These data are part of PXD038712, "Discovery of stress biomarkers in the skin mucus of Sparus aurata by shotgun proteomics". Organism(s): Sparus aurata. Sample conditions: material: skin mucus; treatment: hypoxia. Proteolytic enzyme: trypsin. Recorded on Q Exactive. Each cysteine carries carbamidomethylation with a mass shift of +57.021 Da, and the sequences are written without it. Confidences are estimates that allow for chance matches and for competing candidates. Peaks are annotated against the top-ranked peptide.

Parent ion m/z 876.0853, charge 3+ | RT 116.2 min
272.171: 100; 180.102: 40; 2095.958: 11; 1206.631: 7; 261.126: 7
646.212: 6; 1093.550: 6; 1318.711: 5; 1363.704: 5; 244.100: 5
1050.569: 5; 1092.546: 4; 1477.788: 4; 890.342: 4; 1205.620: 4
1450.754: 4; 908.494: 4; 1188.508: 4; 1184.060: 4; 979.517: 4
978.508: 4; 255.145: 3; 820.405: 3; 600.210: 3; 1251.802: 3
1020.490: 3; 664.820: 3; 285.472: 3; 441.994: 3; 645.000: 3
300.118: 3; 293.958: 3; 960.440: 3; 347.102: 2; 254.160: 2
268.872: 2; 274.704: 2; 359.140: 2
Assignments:
y(2) +PR 272.171
y(8) 908.494
y(10) +AA 1050.569
y(13) +NAQ 1363.704
b(2) +IM[Oxidation] 261.126
y(2)-H2O 254.160
y(2)-NH3 255.145
PSD internal 300.118
DCA internal 347.102
PSDCAD internal 646.212
Top hit: IM[Oxidation]PSDCADMLLNAQAATGHIIDPR, strong
Modifications: oxidation on M2 | Mass error: -0.3 ppm | Intensity explained: 49% | Backbone bonds with an ion: 5 of 23 | From protein: Desmoplakin b (LOC115591463, A0A671W225) | Residues: 3716-3739 | Protein's organism: Sparus aurata | Order not fixed by the main ion series: I1-M2, P3-L11, N12-Q14, T17-D22, P23-R24